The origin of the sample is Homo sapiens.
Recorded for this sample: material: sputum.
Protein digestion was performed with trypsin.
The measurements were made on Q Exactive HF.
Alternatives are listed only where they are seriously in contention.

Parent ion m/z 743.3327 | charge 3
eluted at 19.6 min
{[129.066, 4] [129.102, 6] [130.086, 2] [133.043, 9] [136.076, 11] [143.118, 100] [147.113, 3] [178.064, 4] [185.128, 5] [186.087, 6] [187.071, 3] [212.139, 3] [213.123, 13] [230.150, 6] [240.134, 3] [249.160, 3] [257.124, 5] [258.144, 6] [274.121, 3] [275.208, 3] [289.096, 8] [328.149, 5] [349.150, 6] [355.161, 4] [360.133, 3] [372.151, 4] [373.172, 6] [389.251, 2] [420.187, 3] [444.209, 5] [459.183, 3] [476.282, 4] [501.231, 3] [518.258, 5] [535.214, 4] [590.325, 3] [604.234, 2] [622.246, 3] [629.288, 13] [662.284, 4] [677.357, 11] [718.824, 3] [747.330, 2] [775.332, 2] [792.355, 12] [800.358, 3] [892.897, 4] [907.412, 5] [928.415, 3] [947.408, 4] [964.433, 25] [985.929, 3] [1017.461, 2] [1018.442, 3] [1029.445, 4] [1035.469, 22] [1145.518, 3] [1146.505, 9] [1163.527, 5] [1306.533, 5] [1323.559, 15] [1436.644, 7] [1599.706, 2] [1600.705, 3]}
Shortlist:
1. [Carbamidomethyl]-LSDAGQYLC[Carbamidomethyl]QAGDDSNSNKK [high]
Modifications: carbamidomethylation on the N-terminus and carbamidomethylation on C9
Monoisotopic mass: 2226.9811 Da
Cleavages seen: 18 of 19
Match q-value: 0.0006
Protein match: Polymeric immunoglobulin receptor (PIGR, P01833)
Position in protein: 212-231
Interpreted peaks: [(143.118, "a(1)"), (964.433, "y(9)"), (1035.469, "y(10)"), (1323.559, "y(12)"), (629.288, "b(6)"), (792.355, "b(7)"), (136.076, "imm(Y)"), (677.357, "y(6)"), (1146.505, "y(11)-17"), (133.043, "imm(C(cam))"), (289.096, "C[Carbamidomethyl]Q internal"), (1436.644, "y(13)"), (258.144, "b(2)"), (230.150, "a(2)"), (186.087, "GQ internal"), (373.172, "b(3)"), (349.150, "GQY internal"), (129.102, "y(1)-18"), (257.124, "AGQ internal"), (1163.527, "y(11)"), (1306.533, "y(12)-17"), (444.209, "b(4)"), (907.412, "y(8)"), (892.897, "y(16)^2"), (947.408, "y(9)-17"), (355.161, "b(3)-18"), (372.151, "DAGQ internal"), (662.284, "y(12)^2"), (129.066, "AG internal"), (1029.445, "y(19)^2"), (476.282, "y(4)"), (985.929, "y(18)^2"), (800.358, "y(14)^2"), (187.071, "DA internal"), (1018.442, "y(10)-17"), (275.208, "y(2)"), (1600.705, "y(14)+i"), (274.121, "LC[Carbamidomethyl] internal"), (501.231, "b(5)"), (590.325, "y(5)"), (928.415, "y(17)^2"), (420.187, "AGQY internal"), (360.133, "C[Carbamidomethyl]QA internal"), (1145.518, "y(11)-18"), (147.113, "y(1)"), (718.824, "y(13)^2"), (240.134, "b(2)-18"), (1599.706, "y(14)"), (389.251, "y(3)"), (775.332, "b(7)-17"), (1017.461, "y(10)-18"), (130.086, "y(1)-17")]